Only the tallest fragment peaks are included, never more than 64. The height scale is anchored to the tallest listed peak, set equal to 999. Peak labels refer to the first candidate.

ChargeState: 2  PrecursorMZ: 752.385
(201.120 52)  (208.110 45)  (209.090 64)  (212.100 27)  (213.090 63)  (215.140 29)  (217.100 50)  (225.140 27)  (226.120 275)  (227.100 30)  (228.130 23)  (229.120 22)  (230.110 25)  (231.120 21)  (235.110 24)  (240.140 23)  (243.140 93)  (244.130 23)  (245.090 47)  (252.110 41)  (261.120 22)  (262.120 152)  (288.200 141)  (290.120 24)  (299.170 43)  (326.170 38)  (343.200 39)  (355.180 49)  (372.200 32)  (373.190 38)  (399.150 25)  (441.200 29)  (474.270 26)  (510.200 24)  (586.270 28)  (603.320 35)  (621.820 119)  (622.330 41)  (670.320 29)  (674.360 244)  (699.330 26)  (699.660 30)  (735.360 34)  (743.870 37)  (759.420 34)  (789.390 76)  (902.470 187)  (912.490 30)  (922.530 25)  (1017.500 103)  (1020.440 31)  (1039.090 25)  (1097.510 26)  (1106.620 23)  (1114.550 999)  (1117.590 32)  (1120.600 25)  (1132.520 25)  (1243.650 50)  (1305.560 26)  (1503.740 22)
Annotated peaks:
y2 +LR: 288.20
y4 +WE: 603.32
y5 +A: 674.36
y6 +D: 789.39
y7 +I: 902.47
y8 +D: 1017.50
y9 +P: 1114.55
y10++ +K: 621.82
b2 +FN: 262.12
y9-NH3: 1097.51
b2-NH3: 245.09
b3-H2O: 372.20
b3-NH3: 373.19
precursor-NH3++: 743.87
int(PDI): 326.17
int(PDID): 441.20
Putative peptide: FNKPDIDAWELR - 0.99
Specificity: one end was not made by the enzyme; Residues whose order the peaks leave open: F1-N2, W9-E10, L11-R12

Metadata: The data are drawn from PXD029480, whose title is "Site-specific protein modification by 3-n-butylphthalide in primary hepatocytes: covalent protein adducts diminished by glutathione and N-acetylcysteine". organism=Rattus norvegicus. The study compares the hepatotoxicity of 3-n-butylphthalide and its major metabolites in primary human and rat hepatocytes, and maps covalent protein adducts formed by the reactive metabolite 3-OH-NBP. It also tests whether glutathione or N-acetylcysteine reduces these adducts. The single deposited run appears to be a control sample from rat hepatocytes. Proteins were subjected to digestion with trypsin. The instrument was Q Exactive HF-X.